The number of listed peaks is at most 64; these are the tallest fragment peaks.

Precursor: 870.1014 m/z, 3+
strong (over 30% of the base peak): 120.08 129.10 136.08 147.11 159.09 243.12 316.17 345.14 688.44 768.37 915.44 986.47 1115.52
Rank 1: [Carbamidomethyl]-VREYYFAEAQAADFSDPAFILK
ID confidence: 0.35
Alternatives: other [0.65]
Neutral mass: 2607.282 Da
Peak assignments: 147.11: y1; 688.44: y6; 768.37: b5; 915.44: b6; 986.47: b7; 1115.52: b8; 129.10: a1; 316.17: int(PAF); 120.08: immonium F; 136.08: immonium Y

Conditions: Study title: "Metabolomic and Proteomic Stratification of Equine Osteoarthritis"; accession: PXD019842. Organism(s): Equus caballus. The sample: material: synovial fluid; extract: ProteoMiner depleted. The digestion used trypsin. The mass spectrometer used for acquisition was Q Exactive.